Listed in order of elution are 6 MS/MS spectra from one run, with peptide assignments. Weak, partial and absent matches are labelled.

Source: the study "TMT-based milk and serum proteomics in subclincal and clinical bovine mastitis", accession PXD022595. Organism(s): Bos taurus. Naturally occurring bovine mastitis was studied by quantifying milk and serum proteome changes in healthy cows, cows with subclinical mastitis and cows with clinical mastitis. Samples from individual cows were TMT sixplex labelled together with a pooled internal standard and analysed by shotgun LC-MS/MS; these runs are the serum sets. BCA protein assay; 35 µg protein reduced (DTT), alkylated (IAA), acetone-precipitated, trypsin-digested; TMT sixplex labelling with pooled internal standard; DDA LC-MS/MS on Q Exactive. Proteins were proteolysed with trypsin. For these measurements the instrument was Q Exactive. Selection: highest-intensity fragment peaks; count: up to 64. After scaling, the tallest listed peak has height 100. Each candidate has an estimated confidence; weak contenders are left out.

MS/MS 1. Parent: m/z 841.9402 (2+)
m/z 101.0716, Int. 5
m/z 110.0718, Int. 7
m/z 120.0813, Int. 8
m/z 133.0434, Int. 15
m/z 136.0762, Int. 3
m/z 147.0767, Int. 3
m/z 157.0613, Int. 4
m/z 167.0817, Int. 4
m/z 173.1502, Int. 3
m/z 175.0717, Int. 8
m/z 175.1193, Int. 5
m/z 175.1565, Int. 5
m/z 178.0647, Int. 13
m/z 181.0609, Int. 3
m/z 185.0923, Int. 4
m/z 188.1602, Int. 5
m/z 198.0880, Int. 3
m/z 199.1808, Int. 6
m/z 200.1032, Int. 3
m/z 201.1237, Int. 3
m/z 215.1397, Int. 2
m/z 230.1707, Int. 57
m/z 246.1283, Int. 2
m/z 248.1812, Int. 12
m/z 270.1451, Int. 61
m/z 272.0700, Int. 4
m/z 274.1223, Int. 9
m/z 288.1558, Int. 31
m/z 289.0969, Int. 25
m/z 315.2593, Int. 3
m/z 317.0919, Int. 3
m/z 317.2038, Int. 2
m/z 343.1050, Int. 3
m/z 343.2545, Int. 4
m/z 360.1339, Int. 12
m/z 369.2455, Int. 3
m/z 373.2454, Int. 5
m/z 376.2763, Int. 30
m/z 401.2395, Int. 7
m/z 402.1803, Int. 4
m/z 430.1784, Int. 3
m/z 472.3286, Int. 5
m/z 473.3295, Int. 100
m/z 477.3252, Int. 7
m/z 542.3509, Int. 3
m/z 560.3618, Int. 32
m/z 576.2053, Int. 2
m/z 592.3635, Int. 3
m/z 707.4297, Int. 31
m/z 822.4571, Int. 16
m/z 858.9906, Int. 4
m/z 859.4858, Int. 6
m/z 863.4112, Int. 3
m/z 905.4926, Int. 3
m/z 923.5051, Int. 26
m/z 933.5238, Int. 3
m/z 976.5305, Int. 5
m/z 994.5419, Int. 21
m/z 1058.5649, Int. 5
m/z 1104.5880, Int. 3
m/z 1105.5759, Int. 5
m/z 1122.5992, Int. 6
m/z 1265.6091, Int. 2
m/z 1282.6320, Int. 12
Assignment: SSLIC(+57.02)QATDFSPK(+229.16) (prob. 0.99)
Assignments:
m/z 101.0716, Int. 5 Q immonium
m/z 110.0718, Int. 7 none
m/z 120.0813, Int. 8 F immonium
m/z 133.0434, Int. 15 C(cam) immonium
m/z 136.0762, Int. 3 none
m/z 147.0767, Int. 3 a2
m/z 157.0613, Int. 4 b2-H2O
m/z 167.0817, Int. 4 internal SP-H2O
m/z 173.1502, Int. 3 none
m/z 175.0717, Int. 8 b2
m/z 175.1193, Int. 5 none
m/z 175.1565, Int. 5 none
m/z 178.0647, Int. 13 none
m/z 181.0609, Int. 3 none
m/z 185.0923, Int. 4 internal SP
m/z 188.1602, Int. 5 none
m/z 198.0880, Int. 3 none
m/z 199.1808, Int. 6 none
m/z 200.1032, Int. 3 internal QA
m/z 201.1237, Int. 3 internal SL
m/z 215.1397, Int. 2 none
m/z 230.1707, Int. 57 intact tag
m/z 246.1283, Int. 2 internal IC(+57.02)-CO
m/z 248.1812, Int. 12 none
m/z 270.1451, Int. 61 b3-H2O
m/z 272.0700, Int. 4 none
m/z 274.1223, Int. 9 internal IC(+57.02)
m/z 288.1558, Int. 31 b3
m/z 289.0969, Int. 25 internal C(+57.02)Q
m/z 315.2593, Int. 3 none
m/z 317.0919, Int. 3 none
m/z 317.2038, Int. 2 none
m/z 343.1050, Int. 3 none
m/z 343.2545, Int. 4 none
m/z 360.1339, Int. 12 internal C(+57.02)QA
m/z 369.2455, Int. 3 none
m/z 373.2454, Int. 5 a4
m/z 376.2763, Int. 30 y1
m/z 401.2395, Int. 7 b4
m/z 402.1803, Int. 4 internal IC(+57.02)Q
m/z 430.1784, Int. 3 none
m/z 472.3286, Int. 5 none
m/z 473.3295, Int. 100 y2
m/z 477.3252, Int. 7 none
m/z 542.3509, Int. 3 y3-H2O
m/z 560.3618, Int. 32 y3
m/z 576.2053, Int. 2 none
m/z 592.3635, Int. 3 none
m/z 707.4297, Int. 31 y4
m/z 822.4571, Int. 16 y5
m/z 858.9906, Int. 4 none
m/z 859.4858, Int. 6 none
m/z 863.4112, Int. 3 none
m/z 905.4926, Int. 3 y6-H2O
m/z 923.5051, Int. 26 y6
m/z 933.5238, Int. 3 none
m/z 976.5305, Int. 5 y7-H2O
m/z 994.5419, Int. 21 y7
m/z 1058.5649, Int. 5 none
m/z 1104.5880, Int. 3 y8-H2O
m/z 1105.5759, Int. 5 y8-NH3
m/z 1122.5992, Int. 6 y8
m/z 1265.6091, Int. 2 y9-NH3
m/z 1282.6320, Int. 12 y9

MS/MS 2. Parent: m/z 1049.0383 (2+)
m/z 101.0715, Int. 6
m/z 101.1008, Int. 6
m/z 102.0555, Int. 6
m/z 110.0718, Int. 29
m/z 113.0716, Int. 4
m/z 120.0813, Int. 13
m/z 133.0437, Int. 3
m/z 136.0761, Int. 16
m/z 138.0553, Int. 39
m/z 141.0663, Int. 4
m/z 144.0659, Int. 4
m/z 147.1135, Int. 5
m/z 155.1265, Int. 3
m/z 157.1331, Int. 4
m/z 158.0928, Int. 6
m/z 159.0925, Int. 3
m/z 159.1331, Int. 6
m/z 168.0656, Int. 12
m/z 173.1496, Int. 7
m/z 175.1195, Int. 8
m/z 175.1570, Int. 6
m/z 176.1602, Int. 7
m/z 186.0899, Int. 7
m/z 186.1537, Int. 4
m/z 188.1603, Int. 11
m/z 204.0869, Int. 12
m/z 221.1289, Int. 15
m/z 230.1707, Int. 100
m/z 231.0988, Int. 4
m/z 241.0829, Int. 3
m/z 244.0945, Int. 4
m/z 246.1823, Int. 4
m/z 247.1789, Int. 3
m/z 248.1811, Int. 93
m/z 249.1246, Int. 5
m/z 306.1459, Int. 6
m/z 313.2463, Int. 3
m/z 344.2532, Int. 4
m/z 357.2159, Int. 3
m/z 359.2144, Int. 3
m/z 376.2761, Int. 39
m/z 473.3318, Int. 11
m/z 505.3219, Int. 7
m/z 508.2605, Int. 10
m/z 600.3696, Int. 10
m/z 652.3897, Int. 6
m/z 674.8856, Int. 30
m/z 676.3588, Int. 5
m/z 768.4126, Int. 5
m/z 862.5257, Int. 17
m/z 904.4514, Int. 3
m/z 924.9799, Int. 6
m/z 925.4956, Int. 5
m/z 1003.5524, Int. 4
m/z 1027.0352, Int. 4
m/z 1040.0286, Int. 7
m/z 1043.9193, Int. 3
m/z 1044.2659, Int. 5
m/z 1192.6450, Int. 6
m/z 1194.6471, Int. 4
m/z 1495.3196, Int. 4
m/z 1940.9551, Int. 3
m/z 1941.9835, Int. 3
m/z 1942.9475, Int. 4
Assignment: TFGAGEADC(+57.02)GLRPLFEK(+229.16) (prob. 0.85)
Source protein: Prothrombin (F2, P00735)
Assignments:
m/z 101.0715, Int. 6 none
m/z 101.1008, Int. 6 none
m/z 102.0555, Int. 6 E immonium
m/z 110.0718, Int. 29 none
m/z 113.0716, Int. 4 none
m/z 120.0813, Int. 13 F immonium
m/z 133.0437, Int. 3 C(cam) immonium
m/z 136.0761, Int. 16 none
m/z 138.0553, Int. 39 none
m/z 141.0663, Int. 4 none
m/z 144.0659, Int. 4 none
m/z 147.1135, Int. 5 none
m/z 155.1265, Int. 3 none
m/z 157.1331, Int. 4 none
m/z 158.0928, Int. 6 none
m/z 159.0925, Int. 3 none
m/z 159.1331, Int. 6 none
m/z 168.0656, Int. 12 none
m/z 173.1496, Int. 7 none
m/z 175.1195, Int. 8 none
m/z 175.1570, Int. 6 none
m/z 176.1602, Int. 7 none
m/z 186.0899, Int. 7 internal GAG
m/z 186.1537, Int. 4 none
m/z 188.1603, Int. 11 none
m/z 204.0869, Int. 12 none
m/z 221.1289, Int. 15 a2
m/z 230.1707, Int. 100 intact tag
m/z 231.0988, Int. 4 none
m/z 241.0829, Int. 3 none
m/z 244.0945, Int. 4 none
m/z 246.1823, Int. 4 none
m/z 247.1789, Int. 3 none
m/z 248.1811, Int. 93 none
m/z 249.1246, Int. 5 b2
m/z 306.1459, Int. 6 b3
m/z 313.2463, Int. 3 none
m/z 344.2532, Int. 4 none
m/z 357.2159, Int. 3 none
m/z 359.2144, Int. 3 none
m/z 376.2761, Int. 39 y1
m/z 473.3318, Int. 11 none
m/z 505.3219, Int. 7 y2
m/z 508.2605, Int. 10 none
m/z 600.3696, Int. 10 none
m/z 652.3897, Int. 6 y3
m/z 674.8856, Int. 30 y9²⁺
m/z 676.3588, Int. 5 none
m/z 768.4126, Int. 5 none
m/z 862.5257, Int. 17 y5
m/z 904.4514, Int. 3 none
m/z 924.9799, Int. 6 y15²⁺
m/z 925.4956, Int. 5 none
m/z 1003.5524, Int. 4 none
m/z 1027.0352, Int. 4 none
m/z 1040.0286, Int. 7 prec-H2O²⁺
m/z 1043.9193, Int. 3 none
m/z 1044.2659, Int. 5 none
m/z 1192.6450, Int. 6 none
m/z 1194.6471, Int. 4 none
m/z 1495.3196, Int. 4 none
m/z 1940.9551, Int. 3 none
m/z 1941.9835, Int. 3 none
m/z 1942.9475, Int. 4 none

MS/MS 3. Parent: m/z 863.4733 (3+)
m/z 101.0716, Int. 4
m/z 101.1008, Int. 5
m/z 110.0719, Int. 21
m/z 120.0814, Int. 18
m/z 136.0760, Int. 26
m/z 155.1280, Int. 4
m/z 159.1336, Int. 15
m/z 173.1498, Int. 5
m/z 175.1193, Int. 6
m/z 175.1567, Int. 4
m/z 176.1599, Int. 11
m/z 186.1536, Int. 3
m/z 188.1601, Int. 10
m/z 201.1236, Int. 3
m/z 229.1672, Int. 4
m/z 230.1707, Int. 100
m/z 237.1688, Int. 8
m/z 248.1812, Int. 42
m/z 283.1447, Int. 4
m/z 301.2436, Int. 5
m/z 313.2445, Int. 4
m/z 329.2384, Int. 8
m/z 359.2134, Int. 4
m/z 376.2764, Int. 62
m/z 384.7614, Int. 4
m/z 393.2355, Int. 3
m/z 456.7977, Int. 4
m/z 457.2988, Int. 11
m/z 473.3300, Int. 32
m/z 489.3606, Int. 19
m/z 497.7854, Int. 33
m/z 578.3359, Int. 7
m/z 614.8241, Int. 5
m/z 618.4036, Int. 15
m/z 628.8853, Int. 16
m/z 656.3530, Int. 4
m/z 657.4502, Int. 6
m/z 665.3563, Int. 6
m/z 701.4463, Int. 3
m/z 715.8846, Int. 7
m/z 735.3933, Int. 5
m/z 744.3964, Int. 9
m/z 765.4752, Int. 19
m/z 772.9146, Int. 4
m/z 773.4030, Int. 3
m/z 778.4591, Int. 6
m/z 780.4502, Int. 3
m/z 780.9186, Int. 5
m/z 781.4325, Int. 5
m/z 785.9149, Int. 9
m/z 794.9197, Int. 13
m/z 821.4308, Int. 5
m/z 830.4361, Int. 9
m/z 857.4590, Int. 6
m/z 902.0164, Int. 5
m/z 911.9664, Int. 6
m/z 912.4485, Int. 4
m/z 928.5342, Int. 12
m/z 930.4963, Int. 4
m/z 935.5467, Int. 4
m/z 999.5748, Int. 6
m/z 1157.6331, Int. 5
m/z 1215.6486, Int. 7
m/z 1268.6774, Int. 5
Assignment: (+229.16)-YK(+229.16)EDFSTTGTAYFEIK(+229.16) isolated at M+1 (prob. 0.99)
Source protein: Complement component 5 (C5, A0A0F6QMJ3)
Assignments:
m/z 101.0716, Int. 4 none
m/z 101.1008, Int. 5 none
m/z 110.0719, Int. 21 none
m/z 120.0814, Int. 18 F immonium
m/z 136.0760, Int. 26 Y immonium
m/z 155.1280, Int. 4 none
m/z 159.1336, Int. 15 none
m/z 173.1498, Int. 5 none
m/z 175.1193, Int. 6 none
m/z 175.1567, Int. 4 none
m/z 176.1599, Int. 11 none
m/z 186.1536, Int. 3 none
m/z 188.1601, Int. 10 none
m/z 201.1236, Int. 3 none
m/z 229.1672, Int. 4 none
m/z 230.1707, Int. 100 intact tag
m/z 237.1688, Int. 8 none
m/z 248.1812, Int. 42 none
m/z 283.1447, Int. 4 none
m/z 301.2436, Int. 5 none
m/z 313.2445, Int. 4 none
m/z 329.2384, Int. 8 none
m/z 359.2134, Int. 4 none
m/z 376.2764, Int. 62 y1
m/z 384.7614, Int. 4 none
m/z 393.2355, Int. 3 b1
m/z 456.7977, Int. 4 none
m/z 457.2988, Int. 11 none
m/z 473.3300, Int. 32 none
m/z 489.3606, Int. 19 y2
m/z 497.7854, Int. 33 b4²⁺
m/z 578.3359, Int. 7 none
m/z 614.8241, Int. 5 none
m/z 618.4036, Int. 15 y3
m/z 628.8853, Int. 16 none
m/z 656.3530, Int. 4 b7-H2O²⁺
m/z 657.4502, Int. 6 none
m/z 665.3563, Int. 6 b7²⁺
m/z 701.4463, Int. 3 none
m/z 715.8846, Int. 7 b8²⁺
m/z 735.3933, Int. 5 b9-H2O²⁺
m/z 744.3964, Int. 9 b9²⁺
m/z 765.4752, Int. 19 y4
m/z 772.9146, Int. 4 none
m/z 773.4030, Int. 3 none
m/z 778.4591, Int. 6 none
m/z 780.4502, Int. 3 none
m/z 780.9186, Int. 5 none
m/z 781.4325, Int. 5 none
m/z 785.9149, Int. 9 b10-H2O²⁺
m/z 794.9197, Int. 13 b10²⁺
m/z 821.4308, Int. 5 b11-H2O²⁺
m/z 830.4361, Int. 9 b11²⁺
m/z 857.4590, Int. 6 prec-NH3³⁺
m/z 902.0164, Int. 5 none
m/z 911.9664, Int. 6 b12²⁺
m/z 912.4485, Int. 4 none
m/z 928.5342, Int. 12 y5
m/z 930.4963, Int. 4 none
m/z 935.5467, Int. 4 none
m/z 999.5748, Int. 6 y6
m/z 1157.6331, Int. 5 y8
m/z 1215.6486, Int. 7 none
m/z 1268.6774, Int. 5 none

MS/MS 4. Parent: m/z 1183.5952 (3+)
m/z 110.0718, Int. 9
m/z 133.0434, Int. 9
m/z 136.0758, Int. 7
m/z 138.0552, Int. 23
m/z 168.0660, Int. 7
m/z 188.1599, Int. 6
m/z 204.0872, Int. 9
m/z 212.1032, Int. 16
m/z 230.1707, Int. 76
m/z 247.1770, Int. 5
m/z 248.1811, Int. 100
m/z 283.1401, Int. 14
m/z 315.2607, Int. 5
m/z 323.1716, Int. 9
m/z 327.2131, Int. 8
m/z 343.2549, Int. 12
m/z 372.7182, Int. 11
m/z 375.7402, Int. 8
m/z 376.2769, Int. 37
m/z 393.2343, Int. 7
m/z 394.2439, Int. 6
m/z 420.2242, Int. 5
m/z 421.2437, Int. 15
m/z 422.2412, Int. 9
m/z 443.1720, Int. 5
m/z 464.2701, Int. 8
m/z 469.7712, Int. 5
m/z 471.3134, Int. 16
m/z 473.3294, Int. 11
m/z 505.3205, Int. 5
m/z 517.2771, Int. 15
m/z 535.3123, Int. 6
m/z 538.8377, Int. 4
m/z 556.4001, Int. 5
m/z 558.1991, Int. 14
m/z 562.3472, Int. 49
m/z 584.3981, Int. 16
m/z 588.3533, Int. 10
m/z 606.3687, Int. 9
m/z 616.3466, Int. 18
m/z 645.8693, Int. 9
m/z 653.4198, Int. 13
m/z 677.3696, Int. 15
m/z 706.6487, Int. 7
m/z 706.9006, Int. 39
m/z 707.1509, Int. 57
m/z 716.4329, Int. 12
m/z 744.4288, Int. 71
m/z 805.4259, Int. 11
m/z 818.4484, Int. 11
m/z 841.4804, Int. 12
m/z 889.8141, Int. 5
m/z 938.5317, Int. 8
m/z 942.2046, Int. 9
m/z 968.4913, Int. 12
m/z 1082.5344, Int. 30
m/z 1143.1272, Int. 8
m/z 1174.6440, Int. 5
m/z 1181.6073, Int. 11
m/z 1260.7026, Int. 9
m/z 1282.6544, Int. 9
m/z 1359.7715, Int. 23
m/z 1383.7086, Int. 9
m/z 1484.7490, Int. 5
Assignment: (+229.16)-IQLC(+57.02)PPPPQVPNAC(+57.02)DM(+15.99)TTTVNYQDGEK(+229.16) isolated at M+1 (prob. 0.75); else (+229.16)-IQLC(+57.02)PPPPQVP(+15.99)NAC(+57.02)DMTTTVNYQDGEK(+229.16) isolated at M+1 (prob. 0.05); else (+229.16)-IQLC(+57.02)PPPPQVPN(+0.98)AC(+57.02)DM(+15.99)TTTVNYQDGEK(+229.16) (prob. 0.05)
Source protein: Complement factor H (CFH, Q28085)
Assignments, taking the likeliest candidate:
m/z 110.0718, Int. 9 none
m/z 133.0434, Int. 9 C(cam) immonium
m/z 136.0758, Int. 7 Y immonium
m/z 138.0552, Int. 23 none
m/z 168.0660, Int. 7 none
m/z 188.1599, Int. 6 none
m/z 204.0872, Int. 9 none
m/z 212.1032, Int. 16 none
m/z 230.1707, Int. 76 intact tag
m/z 247.1770, Int. 5 none
m/z 248.1811, Int. 100 none
m/z 283.1401, Int. 14 internal PNA
m/z 315.2607, Int. 5 a1
m/z 323.1716, Int. 9 internal PPQ
m/z 327.2131, Int. 8 none
m/z 343.2549, Int. 12 b1
m/z 372.7182, Int. 11 none
m/z 375.7402, Int. 8 none
m/z 376.2769, Int. 37 y1
m/z 393.2343, Int. 7 none
m/z 394.2439, Int. 6 none
m/z 420.2242, Int. 5 internal PPPQ
m/z 421.2437, Int. 15 none
m/z 422.2412, Int. 9 internal PPQV
m/z 443.1720, Int. 5 internal PNAC(+57.02)
m/z 464.2701, Int. 8 none
m/z 469.7712, Int. 5 none
m/z 471.3134, Int. 16 b2
m/z 473.3294, Int. 11 none
m/z 505.3205, Int. 5 y2
m/z 517.2771, Int. 15 internal PPPPQ
m/z 535.3123, Int. 6 none
m/z 538.8377, Int. 4 none
m/z 556.4001, Int. 5 a3
m/z 558.1991, Int. 14 internal PNAC(+57.02)D
m/z 562.3472, Int. 49 y3
m/z 584.3981, Int. 16 b3
m/z 588.3533, Int. 10 none
m/z 606.3687, Int. 9 none
m/z 616.3466, Int. 18 internal PPPPQV
m/z 645.8693, Int. 9 none
m/z 653.4198, Int. 13 none
m/z 677.3696, Int. 15 y4
m/z 706.6487, Int. 7 none
m/z 706.9006, Int. 39 none
m/z 707.1509, Int. 57 none
m/z 716.4329, Int. 12 a4
m/z 744.4288, Int. 71 b4
m/z 805.4259, Int. 11 y5
m/z 818.4484, Int. 11 none
m/z 841.4804, Int. 12 b5
m/z 889.8141, Int. 5 none
m/z 938.5317, Int. 8 b6
m/z 942.2046, Int. 9 none
m/z 968.4913, Int. 12 y6
m/z 1082.5344, Int. 30 y7
m/z 1143.1272, Int. 8 none
m/z 1174.6440, Int. 5 none
m/z 1181.6073, Int. 11 y8
m/z 1260.7026, Int. 9 b9
m/z 1282.6544, Int. 9 y9
m/z 1359.7715, Int. 23 b10
m/z 1383.7086, Int. 9 y10
m/z 1484.7490, Int. 5 y11

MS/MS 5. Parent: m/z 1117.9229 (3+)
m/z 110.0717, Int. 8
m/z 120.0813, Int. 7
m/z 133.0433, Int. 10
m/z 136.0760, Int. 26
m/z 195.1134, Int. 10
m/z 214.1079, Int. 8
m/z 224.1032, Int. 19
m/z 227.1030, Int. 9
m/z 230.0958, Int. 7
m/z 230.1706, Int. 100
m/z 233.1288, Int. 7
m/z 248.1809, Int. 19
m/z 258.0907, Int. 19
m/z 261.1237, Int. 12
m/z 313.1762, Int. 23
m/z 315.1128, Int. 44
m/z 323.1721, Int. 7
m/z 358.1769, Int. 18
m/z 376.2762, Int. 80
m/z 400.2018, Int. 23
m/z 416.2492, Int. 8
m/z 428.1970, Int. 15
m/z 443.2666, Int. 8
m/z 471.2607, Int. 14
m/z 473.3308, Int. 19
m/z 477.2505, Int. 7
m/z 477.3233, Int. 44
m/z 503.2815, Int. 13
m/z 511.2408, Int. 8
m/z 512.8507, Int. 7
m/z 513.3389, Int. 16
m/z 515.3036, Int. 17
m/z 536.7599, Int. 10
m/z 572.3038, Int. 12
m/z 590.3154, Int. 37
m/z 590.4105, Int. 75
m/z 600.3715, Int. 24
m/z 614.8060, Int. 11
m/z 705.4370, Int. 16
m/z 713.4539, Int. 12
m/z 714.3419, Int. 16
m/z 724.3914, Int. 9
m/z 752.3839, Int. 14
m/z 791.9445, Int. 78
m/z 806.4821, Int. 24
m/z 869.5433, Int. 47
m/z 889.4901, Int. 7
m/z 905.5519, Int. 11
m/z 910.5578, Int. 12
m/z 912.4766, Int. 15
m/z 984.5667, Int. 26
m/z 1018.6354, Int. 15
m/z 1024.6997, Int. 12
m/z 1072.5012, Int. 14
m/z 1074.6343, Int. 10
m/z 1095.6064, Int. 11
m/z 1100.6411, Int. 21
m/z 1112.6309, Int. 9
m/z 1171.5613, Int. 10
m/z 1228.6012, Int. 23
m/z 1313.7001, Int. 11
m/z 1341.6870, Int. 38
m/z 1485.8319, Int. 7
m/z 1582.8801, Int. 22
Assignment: (+229.16)-WSSPPQC(+57.02)VGLPC(+57.02)GLPPYIQN(+0.98)GVISHK(+229.16) isolated at M+1 (prob. 0.90)
Source protein: Complement factor H (CFH, A0AAA9TIA3)
Assignments:
m/z 110.0717, Int. 8 H immonium
m/z 120.0813, Int. 7 none
m/z 133.0433, Int. 10 C(cam) immonium
m/z 136.0760, Int. 26 Y immonium
m/z 195.1134, Int. 10 internal PP
m/z 214.1079, Int. 8 none
m/z 224.1032, Int. 19 none
m/z 227.1030, Int. 9 none
m/z 230.0958, Int. 7 internal PC(+57.02)-CO
m/z 230.1706, Int. 100 intact tag
m/z 233.1288, Int. 7 internal PY-CO
m/z 248.1809, Int. 19 none
m/z 258.0907, Int. 19 internal PC(+57.02)
m/z 261.1237, Int. 12 internal PY
m/z 313.1762, Int. 23 none
m/z 315.1128, Int. 44 internal PC(+57.02)G
m/z 323.1721, Int. 7 internal PPQ
m/z 358.1769, Int. 18 internal PPY
m/z 376.2762, Int. 80 y1
m/z 400.2018, Int. 23 none
m/z 416.2492, Int. 8 b1
m/z 428.1970, Int. 15 internal GLPC(+57.02)
m/z 443.2666, Int. 8 none
m/z 471.2607, Int. 14 internal LPPY
m/z 473.3308, Int. 19 none
m/z 477.2505, Int. 7 none
m/z 477.3233, Int. 44 none
m/z 503.2815, Int. 13 b2
m/z 511.2408, Int. 8 none
m/z 512.8507, Int. 7 none
m/z 513.3389, Int. 16 y2
m/z 515.3036, Int. 17 none
m/z 536.7599, Int. 10 none
m/z 572.3038, Int. 12 b3-H2O
m/z 590.3154, Int. 37 b3
m/z 590.4105, Int. 75 none
m/z 600.3715, Int. 24 y3
m/z 614.8060, Int. 11 none
m/z 705.4370, Int. 16 none
m/z 713.4539, Int. 12 y4
m/z 714.3419, Int. 16 none
m/z 724.3914, Int. 9 none
m/z 752.3839, Int. 14 none
m/z 791.9445, Int. 78 y12²⁺
m/z 806.4821, Int. 24 none
m/z 869.5433, Int. 47 y6
m/z 889.4901, Int. 7 none
m/z 905.5519, Int. 11 none
m/z 910.5578, Int. 12 none
m/z 912.4766, Int. 15 b6
m/z 984.5667, Int. 26 y7
m/z 1018.6354, Int. 15 none
m/z 1024.6997, Int. 12 none
m/z 1072.5012, Int. 14 b7
m/z 1074.6343, Int. 10 none
m/z 1095.6064, Int. 11 y8-NH3
m/z 1100.6411, Int. 21 none
m/z 1112.6309, Int. 9 y8
m/z 1171.5613, Int. 10 none
m/z 1228.6012, Int. 23 b9
m/z 1313.7001, Int. 11 none
m/z 1341.6870, Int. 38 b10
m/z 1485.8319, Int. 7 y11
m/z 1582.8801, Int. 22 y12

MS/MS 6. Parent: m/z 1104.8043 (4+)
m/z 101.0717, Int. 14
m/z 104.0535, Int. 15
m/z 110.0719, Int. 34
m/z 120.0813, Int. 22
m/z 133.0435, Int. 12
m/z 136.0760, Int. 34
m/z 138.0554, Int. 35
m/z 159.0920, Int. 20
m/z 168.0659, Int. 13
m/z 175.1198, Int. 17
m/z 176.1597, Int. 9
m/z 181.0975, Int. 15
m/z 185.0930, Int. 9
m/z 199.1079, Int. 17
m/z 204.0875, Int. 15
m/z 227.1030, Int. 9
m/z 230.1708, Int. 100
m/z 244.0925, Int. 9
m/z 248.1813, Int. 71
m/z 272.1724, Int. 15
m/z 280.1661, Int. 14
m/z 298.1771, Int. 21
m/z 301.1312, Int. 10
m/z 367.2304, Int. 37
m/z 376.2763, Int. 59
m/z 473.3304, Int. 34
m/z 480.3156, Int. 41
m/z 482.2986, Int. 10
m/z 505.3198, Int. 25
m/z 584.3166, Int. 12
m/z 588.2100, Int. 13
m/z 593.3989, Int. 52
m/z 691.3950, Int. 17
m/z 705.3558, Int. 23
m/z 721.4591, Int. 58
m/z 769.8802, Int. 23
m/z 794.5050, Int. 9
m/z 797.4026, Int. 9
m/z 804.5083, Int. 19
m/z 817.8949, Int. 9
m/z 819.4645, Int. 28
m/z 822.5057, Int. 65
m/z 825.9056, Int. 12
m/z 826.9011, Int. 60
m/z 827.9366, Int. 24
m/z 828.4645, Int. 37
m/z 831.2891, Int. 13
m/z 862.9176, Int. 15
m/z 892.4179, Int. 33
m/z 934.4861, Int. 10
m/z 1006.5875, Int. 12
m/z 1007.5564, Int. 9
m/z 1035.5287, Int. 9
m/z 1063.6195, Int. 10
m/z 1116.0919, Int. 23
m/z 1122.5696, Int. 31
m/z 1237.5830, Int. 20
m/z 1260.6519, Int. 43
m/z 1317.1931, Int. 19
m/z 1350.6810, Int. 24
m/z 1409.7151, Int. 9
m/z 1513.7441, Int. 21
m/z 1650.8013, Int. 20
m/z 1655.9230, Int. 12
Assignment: (+229.16)-HLIQTPSGC(+57.02)GEQ(+0.98)NMIGMTPTVIAVHYLDSTDQWEK(+229.16) (prob. 0.75); else (+229.16)-HLIQTPSGC(+57.02)GEQN(+0.98)MIGMTPTVIAVHYLDSTDQWEK(+229.16) (prob. 0.25)
The doubt is over which residue is modified.
Assignments, taking the likeliest candidate:
m/z 101.0717, Int. 14 Q immonium
m/z 104.0535, Int. 15 M immonium
m/z 110.0719, Int. 34 H immonium
m/z 120.0813, Int. 22 none
m/z 133.0435, Int. 12 C(cam) immonium
m/z 136.0760, Int. 34 Y immonium
m/z 138.0554, Int. 35 none
m/z 159.0920, Int. 20 W immonium
m/z 168.0659, Int. 13 none
m/z 175.1198, Int. 17 none
m/z 176.1597, Int. 9 none
m/z 181.0975, Int. 15 internal TP-H2O
m/z 185.0930, Int. 9 internal PS
m/z 199.1079, Int. 17 internal TP
m/z 204.0875, Int. 15 none
m/z 227.1030, Int. 9 none
m/z 230.1708, Int. 100 intact tag
m/z 244.0925, Int. 9 internal Q(+0.98)N
m/z 248.1813, Int. 71 none
m/z 272.1724, Int. 15 none
m/z 280.1661, Int. 14 internal PTV-H2O
m/z 298.1771, Int. 21 internal PTV
m/z 301.1312, Int. 10 internal HY
m/z 367.2304, Int. 37 b1
m/z 376.2763, Int. 59 y1
m/z 473.3304, Int. 34 none
m/z 480.3156, Int. 41 b2
m/z 482.2986, Int. 10 internal PTVIA
m/z 505.3198, Int. 25 y2
m/z 584.3166, Int. 12 none
m/z 588.2100, Int. 13 internal PSGC(+57.02)GE
m/z 593.3989, Int. 52 b3
m/z 691.3950, Int. 17 y3
m/z 705.3558, Int. 23 b11²⁺
m/z 721.4591, Int. 58 b4
m/z 769.8802, Int. 23 b12²⁺
m/z 794.5050, Int. 9 none
m/z 797.4026, Int. 9 none
m/z 804.5083, Int. 19 none
m/z 817.8949, Int. 9 b13-H2O²⁺
m/z 819.4645, Int. 28 y4
m/z 822.5057, Int. 65 b5
m/z 825.9056, Int. 12 y11²⁺
m/z 826.9011, Int. 60 b13²⁺
m/z 827.9366, Int. 24 none
m/z 828.4645, Int. 37 none
m/z 831.2891, Int. 13 none
m/z 862.9176, Int. 15 none
m/z 892.4179, Int. 33 b14²⁺
m/z 934.4861, Int. 10 y5
m/z 1006.5875, Int. 12 b7
m/z 1007.5564, Int. 9 none
m/z 1035.5287, Int. 9 y6
m/z 1063.6195, Int. 10 b8
m/z 1116.0919, Int. 23 y17²⁺
m/z 1122.5696, Int. 31 y7
m/z 1237.5830, Int. 20 y8
m/z 1260.6519, Int. 43 y20²⁺
m/z 1317.1931, Int. 19 y21²⁺
m/z 1350.6810, Int. 24 y9
m/z 1409.7151, Int. 9 b11
m/z 1513.7441, Int. 21 y10
m/z 1650.8013, Int. 20 y11
m/z 1655.9230, Int. 12 none